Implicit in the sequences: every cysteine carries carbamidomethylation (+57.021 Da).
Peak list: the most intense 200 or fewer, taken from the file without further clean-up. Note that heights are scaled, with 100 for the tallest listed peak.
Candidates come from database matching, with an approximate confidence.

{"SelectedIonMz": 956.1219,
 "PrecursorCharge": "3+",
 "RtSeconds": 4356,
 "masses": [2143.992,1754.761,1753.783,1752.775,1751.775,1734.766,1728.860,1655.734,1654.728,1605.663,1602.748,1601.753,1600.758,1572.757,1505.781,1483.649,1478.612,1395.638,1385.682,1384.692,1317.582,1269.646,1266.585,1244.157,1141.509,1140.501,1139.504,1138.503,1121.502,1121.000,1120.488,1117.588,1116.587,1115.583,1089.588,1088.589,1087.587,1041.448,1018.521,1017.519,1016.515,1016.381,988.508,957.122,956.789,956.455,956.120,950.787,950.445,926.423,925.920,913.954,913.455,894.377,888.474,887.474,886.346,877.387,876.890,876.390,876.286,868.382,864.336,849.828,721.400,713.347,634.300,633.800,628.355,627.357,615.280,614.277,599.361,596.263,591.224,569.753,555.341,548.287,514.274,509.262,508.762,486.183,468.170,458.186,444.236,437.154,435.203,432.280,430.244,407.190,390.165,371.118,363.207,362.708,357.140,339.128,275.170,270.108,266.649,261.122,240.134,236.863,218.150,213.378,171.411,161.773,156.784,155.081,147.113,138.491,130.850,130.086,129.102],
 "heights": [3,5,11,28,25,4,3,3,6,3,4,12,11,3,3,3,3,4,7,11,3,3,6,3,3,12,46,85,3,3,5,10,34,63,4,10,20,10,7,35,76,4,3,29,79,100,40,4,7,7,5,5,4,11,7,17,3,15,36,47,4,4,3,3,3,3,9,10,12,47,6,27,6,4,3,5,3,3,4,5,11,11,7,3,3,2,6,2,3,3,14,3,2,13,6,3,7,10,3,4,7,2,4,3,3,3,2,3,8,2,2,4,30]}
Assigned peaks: {"147.113": "y1", "218.150": "y2", "275.170": "y3", "435.203": "y4", "548.287": "y5", "894.377": "y8", "1041.448": "y9", "1138.503": "y10", "569.753": "y10²⁺", "1266.585": "y11", "633.800": "y11²⁺", "1395.638": "y12", "1654.728": "y15", "1751.775": "y16", "876.390": "y16²⁺", "925.920": "y17²⁺", "1120.488": "y20²⁺", "514.274": "b5", "627.357": "b6", "362.708": "b7²⁺", "887.474": "b8", "444.236": "b8²⁺", "1016.515": "b9", "508.762": "b9²⁺", "1115.583": "b10", "1269.646": "b12", "1384.692": "b13", "1600.758": "b15", "1728.860": "b16", "913.455": "b17²⁺", "129.102": "y1-H2O", "130.086": "y1-NH3", "1734.766": "y16-NH3", "599.361": "a6", "1087.587": "a10", "1572.757": "a15", "950.445": "precursor-NH3³⁺", "956.120": "precursor³⁺", "155.081": "internal PG", "261.122": "internal PY", "270.108": "internal PGD", "357.140": "internal PGDS", "390.165": "internal PYE", "430.244": "internal KPFG", "486.183": "internal PGDSE", "591.224": "internal PFGCE", "614.277": "internal PGDSEK", "363.207": "b7²⁺+i", "509.262": "b9²⁺+i", "615.280": "internal PGDSEK+i", "628.355": "b6+i", "634.300": "y11²⁺+i", "876.890": "y16²⁺+i", "877.387": "y16²⁺+2i", "888.474": "b8+i", "913.954": "b17²⁺+i", "926.423": "y17²⁺+i", "950.787": "precursor-NH3³⁺+i", "956.455": "precursor³⁺+i", "956.789": "precursor³⁺+2i", "957.122": "precursor³⁺+3i", "1017.519": "b9+i", "1018.521": "b9+2i", "1088.589": "a10+i", "1089.588": "a10+2i", "1116.587": "b10+i", "1117.588": "b10+2i", "1139.504": "y10+i", "1140.501": "y10+2i", "1141.509": "y10+3i", "1601.753": "b15+i", "1602.748": "b15+2i", "1655.734": "y15+i", "1752.775": "y16+i", "1753.783": "y16+2i"}
Best candidate: RAQGTLPYEVPGDSEKPFGCELCGAK
ID confidence: secure, 99%
Mods: only the fixed ones | Monoisotopic mass: 2865.3426 Da | Precursor error: +0.5 ppm | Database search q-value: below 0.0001 | Taxon: Trichoplusia ni | Measured neutral mass: 2865.344 Da | Residues whose order the peaks leave open: R1-T5, G19-E21

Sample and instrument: Sample organism: Trichoplusia ni. Sample details: strain: High Five cells; material: purified recombinant human UBR4/KCMF1/CALM1 complex with copurified insect proteins; extract: HisTrap affinity and size-exclusion purification. Digestion: trypsin. MS/MS on Orbitrap Exploris 480, fragmentation by HCD.